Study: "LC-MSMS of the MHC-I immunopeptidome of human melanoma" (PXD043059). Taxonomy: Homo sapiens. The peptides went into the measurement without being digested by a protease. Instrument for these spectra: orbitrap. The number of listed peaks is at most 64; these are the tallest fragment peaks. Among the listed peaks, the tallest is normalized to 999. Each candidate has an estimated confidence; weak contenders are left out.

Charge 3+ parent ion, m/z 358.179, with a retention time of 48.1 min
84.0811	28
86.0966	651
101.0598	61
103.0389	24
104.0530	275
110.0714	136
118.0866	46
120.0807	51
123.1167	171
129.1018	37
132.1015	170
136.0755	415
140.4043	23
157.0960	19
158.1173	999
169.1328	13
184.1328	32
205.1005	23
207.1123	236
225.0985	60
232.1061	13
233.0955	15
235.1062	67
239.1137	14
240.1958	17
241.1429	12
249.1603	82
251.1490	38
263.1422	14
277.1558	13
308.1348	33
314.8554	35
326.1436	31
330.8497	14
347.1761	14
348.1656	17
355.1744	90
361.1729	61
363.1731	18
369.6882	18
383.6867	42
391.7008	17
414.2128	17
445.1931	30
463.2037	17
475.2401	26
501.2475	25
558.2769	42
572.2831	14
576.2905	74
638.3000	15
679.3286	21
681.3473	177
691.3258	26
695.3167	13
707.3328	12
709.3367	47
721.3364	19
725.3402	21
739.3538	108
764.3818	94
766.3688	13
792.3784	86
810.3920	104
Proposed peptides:
  AYLHSHTMI (secure, 99%)
Theoretical neutral mass: 1071.5172 Da
Intensity explained: 57%
Bonds covered: 6 of 8
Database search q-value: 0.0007
Species: Homo sapiens
Stretches of unproven order: A1-Y2, H4-S5
Fragment matches:
| m/z | ion |
|---|---|
| 132.1015 | y1 |
| 263.1422 | y2 |
| 501.2475 | y4 |
| 725.3402 | y6 |
| 363.1731 | y6(2+) |
| 235.1062 | b2 |
| 572.2831 | b5 |
| 709.3367 | b6 |
| 355.1744 | b6(2+) |
| 810.3920 | b7 |
| 707.3328 | y6-H2O |
| 691.3258 | b6-H2O |
| 792.3784 | b7-H2O |
| 207.1123 | a2 |
| 681.3473 | a6 |
| 205.1005 | internal TM-CO |
| 225.0985 | internal HS |
| 233.0955 | internal TM |
| 239.1137 | internal HT |
| 249.1603 | internal YL-CO |
| 251.1490 | internal LH |
| 277.1558 | internal YL |
| 308.1348 | internal SHT-H2O |
| 326.1436 | internal SHT |
| 414.2128 | internal YLH |
| 463.2037 | internal HSHT |
| 475.2401 | internal LHSH |
| 86.0966 | immonium L/I |
| 104.0530 | immonium M |
| 110.0714 | immonium H |
| 136.0755 | immonium Y |